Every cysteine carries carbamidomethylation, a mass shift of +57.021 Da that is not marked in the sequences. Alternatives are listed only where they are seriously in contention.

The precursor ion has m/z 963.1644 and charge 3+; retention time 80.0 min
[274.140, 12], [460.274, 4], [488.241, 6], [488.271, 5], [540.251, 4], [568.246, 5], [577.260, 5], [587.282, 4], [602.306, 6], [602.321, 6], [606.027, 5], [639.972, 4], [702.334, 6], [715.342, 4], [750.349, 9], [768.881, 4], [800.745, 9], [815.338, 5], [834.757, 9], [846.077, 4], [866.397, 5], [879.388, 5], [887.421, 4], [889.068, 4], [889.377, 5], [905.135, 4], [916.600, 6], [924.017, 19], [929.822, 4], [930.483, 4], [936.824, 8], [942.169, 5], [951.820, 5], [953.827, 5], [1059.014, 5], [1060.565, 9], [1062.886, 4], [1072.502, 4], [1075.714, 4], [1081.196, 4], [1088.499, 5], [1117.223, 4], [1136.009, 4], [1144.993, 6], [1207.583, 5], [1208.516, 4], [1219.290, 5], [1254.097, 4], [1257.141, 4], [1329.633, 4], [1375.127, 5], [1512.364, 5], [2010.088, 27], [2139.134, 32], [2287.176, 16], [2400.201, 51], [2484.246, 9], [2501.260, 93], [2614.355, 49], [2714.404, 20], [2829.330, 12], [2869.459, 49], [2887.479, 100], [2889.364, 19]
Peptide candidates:
1. SSVLTNM[Oxidation]EYPTLSLFKPQVTPEYVK - fairly high
Mods: oxidation on M7
Precursor error: -0.4 ppm
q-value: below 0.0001
Observed mass: 2886.471 Da
Fragment assignments:
[274.140, 12] = b3, [460.274, 4] = a5, [488.241, 6] = none, [488.271, 5] = b5, [540.251, 4] = none, [568.246, 5] = none, [577.260, 5] = none, [587.282, 4] = none, [602.306, 6] = none, [602.321, 6] = none, [606.027, 5] = none, [639.972, 4] = none, [702.334, 6] = none, [715.342, 4] = none, [750.349, 9] = none, [768.881, 4] = none, [800.745, 9] = none, [815.338, 5] = none, [834.757, 9] = none, [846.077, 4] = none, [866.397, 5] = none, [879.388, 5] = none, [887.421, 4] = none, [889.068, 4] = none, [889.377, 5] = none, [905.135, 4] = none, [916.600, 6] = none, [924.017, 19] = y16(2+), [929.822, 4] = none, [930.483, 4] = none, [936.824, 8] = none, [942.169, 5] = none, [951.820, 5] = none, [953.827, 5] = none, [1059.014, 5] = none, [1060.565, 9] = y9, [1062.886, 4] = none, [1072.502, 4] = none, [1075.714, 4] = none, [1081.196, 4] = none, [1088.499, 5] = none, [1117.223, 4] = none, [1136.009, 4] = none, [1144.993, 6] = none, [1207.583, 5] = none, [1208.516, 4] = none, [1219.290, 5] = none, [1254.097, 4] = none, [1257.141, 4] = none, [1329.633, 4] = none, [1375.127, 5] = none, [1512.364, 5] = none, [2010.088, 27] = y17, [2139.134, 32] = y18, [2287.176, 16] = none, [2400.201, 51] = y20, [2484.246, 9] = y21-NH3, [2501.260, 93] = y21, [2614.355, 49] = y22, [2714.404, 20] = none, [2829.330, 12] = none, [2869.459, 49] = none, [2887.479, 100] = p, [2889.364, 19] = none

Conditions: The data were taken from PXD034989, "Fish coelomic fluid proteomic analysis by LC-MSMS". Peptides were generated by digestion with trypsin. Mass spectrometer: timsTOF Pro.